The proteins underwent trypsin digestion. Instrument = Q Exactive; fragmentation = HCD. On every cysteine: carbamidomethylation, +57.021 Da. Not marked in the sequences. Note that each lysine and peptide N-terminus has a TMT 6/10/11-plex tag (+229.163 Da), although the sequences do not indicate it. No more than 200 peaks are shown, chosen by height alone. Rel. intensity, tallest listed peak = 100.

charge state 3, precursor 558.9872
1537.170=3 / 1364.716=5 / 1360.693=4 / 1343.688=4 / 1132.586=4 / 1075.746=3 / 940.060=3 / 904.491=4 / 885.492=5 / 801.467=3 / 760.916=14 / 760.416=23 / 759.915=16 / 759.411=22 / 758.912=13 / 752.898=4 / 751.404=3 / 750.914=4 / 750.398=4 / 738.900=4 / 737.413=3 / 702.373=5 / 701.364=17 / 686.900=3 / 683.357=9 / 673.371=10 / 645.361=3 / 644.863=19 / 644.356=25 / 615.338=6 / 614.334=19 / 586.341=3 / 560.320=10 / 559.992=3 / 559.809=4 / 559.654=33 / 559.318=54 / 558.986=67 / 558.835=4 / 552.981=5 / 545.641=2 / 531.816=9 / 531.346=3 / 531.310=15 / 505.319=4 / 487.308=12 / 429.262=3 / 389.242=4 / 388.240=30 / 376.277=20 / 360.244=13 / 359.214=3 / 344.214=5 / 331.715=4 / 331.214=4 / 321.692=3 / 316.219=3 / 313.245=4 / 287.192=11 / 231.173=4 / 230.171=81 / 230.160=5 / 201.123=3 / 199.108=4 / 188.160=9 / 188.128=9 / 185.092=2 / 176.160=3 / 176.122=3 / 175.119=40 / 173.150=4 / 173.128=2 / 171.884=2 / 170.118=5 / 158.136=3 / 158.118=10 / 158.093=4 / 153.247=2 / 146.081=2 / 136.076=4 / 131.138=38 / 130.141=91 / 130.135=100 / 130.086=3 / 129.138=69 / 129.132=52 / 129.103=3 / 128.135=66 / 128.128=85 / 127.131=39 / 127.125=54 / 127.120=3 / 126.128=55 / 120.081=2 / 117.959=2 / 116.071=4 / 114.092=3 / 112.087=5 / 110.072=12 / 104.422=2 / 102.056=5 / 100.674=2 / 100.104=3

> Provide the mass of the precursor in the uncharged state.
By the relation M = (m/z − 1.00728) × 3, M is 1673.940 Da.

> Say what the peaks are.
- 175.119: y(1)
- 331.214: y(3)^2
- 531.310: y(7)^2
- 644.356: y(9)^2
- 287.192: b(1)
- 388.240: b(2)
- 614.334: b(4)
- 701.364: b(5)
- 885.492: b(7)
- 750.914: b(10)^2
- 158.093: y(1)-17
- 683.357: b(5)-18
- 360.244: a(2)
- 586.341: a(4)
- 673.371: a(5)
- 552.981: precursor-18^3
- 558.986: precursor^3
- 102.056: Imm-E
- 112.087: Imm-R-17
- 230.171: intact tag
- 126.128: reporter
- 127.120: reporter
- 127.125: reporter
- 127.131: reporter
- 128.128: reporter
- 128.135: reporter
- 129.132: reporter
- 129.138: reporter
- 130.135: reporter
- 130.141: reporter
- 131.138: reporter
- 176.122: y(1) iso1
- 231.173: intact tag iso1
- 331.715: y(3)^2 iso1
- 389.242: b(2) iso1
- 531.816: y(7)^2 iso1
- 559.318: precursor^3 iso1
- 559.654: precursor^3 iso2
- 559.992: precursor^3 iso3
- 615.338: b(4) iso1
- 644.863: y(9)^2 iso1
- 645.361: y(9)^2 iso2
- 702.373: b(5) iso1

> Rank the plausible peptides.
{"GTPESLAEKER": "firm"}

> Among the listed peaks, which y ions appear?
y1, y3, y7 and y9.

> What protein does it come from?
Transcription factor SOX-5 (Sox5, P35710), residues 190 to 200 (other genes whose proteins hold it: 1).

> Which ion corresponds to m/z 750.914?
m/z: 750.914 | Ion: b(10)^2 | Description: the first 10 residues (GTPESLAEKE), charge 2+

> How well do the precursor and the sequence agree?
The m/z calculates to 558.9857, so the error is +2.6 ppm.